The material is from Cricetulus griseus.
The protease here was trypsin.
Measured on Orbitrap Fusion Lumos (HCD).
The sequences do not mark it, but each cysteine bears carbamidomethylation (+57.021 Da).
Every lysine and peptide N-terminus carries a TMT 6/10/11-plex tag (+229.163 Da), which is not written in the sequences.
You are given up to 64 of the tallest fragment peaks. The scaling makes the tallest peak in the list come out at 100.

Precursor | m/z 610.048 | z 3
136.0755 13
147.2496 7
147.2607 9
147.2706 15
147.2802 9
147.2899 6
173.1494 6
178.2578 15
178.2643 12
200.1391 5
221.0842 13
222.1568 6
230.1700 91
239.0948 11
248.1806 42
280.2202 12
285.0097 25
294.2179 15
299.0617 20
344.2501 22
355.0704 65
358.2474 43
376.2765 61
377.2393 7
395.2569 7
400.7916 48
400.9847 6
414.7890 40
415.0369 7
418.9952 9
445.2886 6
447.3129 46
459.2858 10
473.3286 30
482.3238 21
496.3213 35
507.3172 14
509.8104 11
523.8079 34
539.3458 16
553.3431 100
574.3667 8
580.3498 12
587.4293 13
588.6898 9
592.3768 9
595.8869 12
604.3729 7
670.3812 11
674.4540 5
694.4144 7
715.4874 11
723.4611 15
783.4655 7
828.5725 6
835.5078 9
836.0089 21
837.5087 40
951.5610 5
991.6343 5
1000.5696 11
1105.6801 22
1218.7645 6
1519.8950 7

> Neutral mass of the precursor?
The m/z less the proton mass (1.00728), all multiplied by 3, is 1827.122 Da.

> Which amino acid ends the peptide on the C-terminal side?
Lysine (K)

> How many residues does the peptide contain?
A total of 9 residues.

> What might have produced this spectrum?
KQLYNIYAK
Certainty: 99%

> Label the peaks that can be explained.
ion	m/z
b5 2+	553.34
intact tag	230.17
y1	376.28
y2	447.31
b2 2+	358.25
y5	837.51
b3 2+	414.79
b4 2+	496.32
b5	1105.68
y4	723.46
b1 2+	294.22
b1	587.43
immonium Y	136.08
b2	715.49
y6	1000.57
parent-NH3 3+	604.37
b3	828.57
b6	1218.76
b4	991.63

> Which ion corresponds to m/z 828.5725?
Identity of m/z 828.5725: b3 - the first 3 residues (KQL), charge 1+.

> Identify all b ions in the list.
b1, b2, b3, b4, b5 and b6.